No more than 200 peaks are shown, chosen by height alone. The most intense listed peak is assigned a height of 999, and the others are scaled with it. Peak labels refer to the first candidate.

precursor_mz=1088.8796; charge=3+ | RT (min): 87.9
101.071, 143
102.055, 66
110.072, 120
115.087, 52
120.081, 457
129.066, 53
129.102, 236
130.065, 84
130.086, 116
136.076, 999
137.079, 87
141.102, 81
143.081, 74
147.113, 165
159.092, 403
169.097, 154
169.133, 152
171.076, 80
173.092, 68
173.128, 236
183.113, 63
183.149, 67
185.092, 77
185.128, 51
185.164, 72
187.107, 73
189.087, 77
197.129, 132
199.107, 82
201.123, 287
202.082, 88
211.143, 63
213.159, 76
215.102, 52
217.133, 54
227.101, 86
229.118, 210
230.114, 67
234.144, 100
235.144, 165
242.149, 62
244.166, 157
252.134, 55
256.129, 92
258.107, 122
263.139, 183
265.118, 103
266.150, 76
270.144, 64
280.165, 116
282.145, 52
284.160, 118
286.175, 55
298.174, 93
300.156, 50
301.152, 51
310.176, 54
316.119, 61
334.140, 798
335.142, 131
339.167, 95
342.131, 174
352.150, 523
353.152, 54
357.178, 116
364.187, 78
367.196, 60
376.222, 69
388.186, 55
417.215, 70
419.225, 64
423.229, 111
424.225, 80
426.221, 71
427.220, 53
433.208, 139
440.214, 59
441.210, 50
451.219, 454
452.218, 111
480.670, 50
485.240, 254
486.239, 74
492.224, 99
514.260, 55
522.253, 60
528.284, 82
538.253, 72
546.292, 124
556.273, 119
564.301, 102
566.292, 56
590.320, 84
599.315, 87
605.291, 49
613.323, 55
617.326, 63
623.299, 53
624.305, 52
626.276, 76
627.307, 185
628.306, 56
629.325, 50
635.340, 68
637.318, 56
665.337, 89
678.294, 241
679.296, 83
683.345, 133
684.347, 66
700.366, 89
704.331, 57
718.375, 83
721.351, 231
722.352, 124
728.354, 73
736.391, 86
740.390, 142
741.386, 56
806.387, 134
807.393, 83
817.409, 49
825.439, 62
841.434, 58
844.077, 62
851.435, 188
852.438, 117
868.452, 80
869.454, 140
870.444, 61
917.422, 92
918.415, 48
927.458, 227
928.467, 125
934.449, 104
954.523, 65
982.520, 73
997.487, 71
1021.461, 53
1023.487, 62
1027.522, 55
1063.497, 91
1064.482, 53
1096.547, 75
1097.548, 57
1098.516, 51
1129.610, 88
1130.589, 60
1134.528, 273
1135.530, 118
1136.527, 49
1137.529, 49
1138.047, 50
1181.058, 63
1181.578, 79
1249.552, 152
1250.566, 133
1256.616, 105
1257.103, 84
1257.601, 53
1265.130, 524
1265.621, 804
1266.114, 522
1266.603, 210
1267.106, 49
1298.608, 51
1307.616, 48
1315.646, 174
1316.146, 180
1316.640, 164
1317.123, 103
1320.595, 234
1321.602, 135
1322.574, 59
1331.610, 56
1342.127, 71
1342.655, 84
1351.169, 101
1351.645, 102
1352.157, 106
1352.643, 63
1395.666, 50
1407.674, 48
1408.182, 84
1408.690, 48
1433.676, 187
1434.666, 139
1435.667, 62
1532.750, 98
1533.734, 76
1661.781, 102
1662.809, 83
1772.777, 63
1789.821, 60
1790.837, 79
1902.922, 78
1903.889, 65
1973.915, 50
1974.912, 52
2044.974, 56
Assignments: imm(Q) 101.07; imm(E) 102.06; internal AA-CO 115.09; y1-H2O 129.10; y1-NH3 130.09; imm(Y) 136.08; imm(Y) 13C 137.08; internal PA-CO 141.10; internal AA 143.08; y1 147.11; internal PA 169.10; b2-H2O 171.08; y3-H2O(2+) 173.09; internal LA 185.13; internal VL-CO 185.16; b2 189.09; internal TP 199.11; internal EV-CO 201.12; internal VL 213.16; internal EV 229.12; internal TQ 230.11; y2 234.14; internal YV-CO 235.14; internal LQ 242.15; internal ATP-H2O 252.13; internal PAS 256.13; internal QE 258.11; internal YV 263.14; internal TY 265.12; internal ATP 270.14; internal LAT 286.18; internal LAD 300.16; internal TQA 301.15; b3-H2O 334.14; b3-H2O 13C 335.14; internal QEV-H2O 339.17; b3 352.15; b3 13C 353.15; internal QEV 357.18; internal TYV 364.19; internal YVL 376.22; internal ASTQ 388.19; b4-H2O 433.21; b4 451.22; b4 13C 452.22; y4 492.22; b5-H2O 546.29; internal PASTQA 556.27; b5 564.30; b6-H2O 617.33; b6 635.34; y6 678.29; y6 13C 679.30; b7-H2O 718.38; b7 736.39; y7 806.39; y7 13C 807.39; y8-NH3 917.42; y8 934.45; y9 1063.50; y10 1134.53; y10 13C 1135.53; y10 13C2 1136.53; y10 13C3 1137.53; y22(2+) 1181.06; y11 1249.55; y11 13C 1250.57; y24-NH3(2+) 1256.62; y24(2+) 1265.13; y25(2+) 1315.65; y25(2+) 13C 1316.15; y25(2+) 13C2 1316.64; y12 1320.60; y12 13C 1321.60; y26-NH3(2+) 1342.66; y26(2+) 1351.17; y13 1433.68; y14 1532.75; y15 1661.78; y16 1789.82; y16 13C 1790.84; y17 1902.92; y19 2044.97
Candidate: STYVLATPASTQAALQEVLADAEQKGEEESK - very strong
Modified residues: none | Elemental formula: C139H226N36O54 | Calculated monoisotopic mass: 3263.6045 Da | Precursor error: +3.8 ppm

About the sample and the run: Biological source: Drosophila melanogaster. The proteins were cleaved with trypsin. Spectra were acquired by HCD fragmentation; the instrument was Q Exactive.